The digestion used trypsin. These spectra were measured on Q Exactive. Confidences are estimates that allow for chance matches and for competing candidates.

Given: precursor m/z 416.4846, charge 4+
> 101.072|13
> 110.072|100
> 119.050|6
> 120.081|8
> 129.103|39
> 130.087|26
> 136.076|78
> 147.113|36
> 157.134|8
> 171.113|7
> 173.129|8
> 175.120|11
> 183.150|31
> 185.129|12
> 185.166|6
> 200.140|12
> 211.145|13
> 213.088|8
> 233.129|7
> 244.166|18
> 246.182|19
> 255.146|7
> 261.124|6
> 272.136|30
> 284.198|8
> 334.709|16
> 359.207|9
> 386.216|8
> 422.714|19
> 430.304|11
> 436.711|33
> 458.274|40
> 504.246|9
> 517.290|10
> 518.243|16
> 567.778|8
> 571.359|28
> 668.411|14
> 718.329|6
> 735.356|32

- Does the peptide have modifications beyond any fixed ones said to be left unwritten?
  No.

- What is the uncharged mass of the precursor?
  (m/z − 1.00728) × 4 = 1661.909 Da.

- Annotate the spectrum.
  [(110.072, "immonium H"), (136.076, "immonium Y"), (129.103, "y1-H2O"), (147.113, "y1"), (436.711, "b7²⁺"), (735.356, "b6"), (272.136, "b2"), (130.087, "y1-NH3"), (246.182, "y2"), (518.243, "b8²⁺"), (101.072, "immonium Q"), (185.129, "internal-AL"), (430.304, "y4"), (284.198, "internal-VAL"), (567.778, "b9²⁺"), (213.088, "internal-DP"), (157.134, "internal-AL-CO"), (171.113, "internal-VA"), (718.329, "b6-NH3")]

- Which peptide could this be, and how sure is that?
  RDPQTHHYVVALVK - near certain
Probably co-isolated: YPIVSPR (2+), giving y1 175.120, b2 261.124, y3 359.207, y4 458.274, y5 571.359, y6 668.411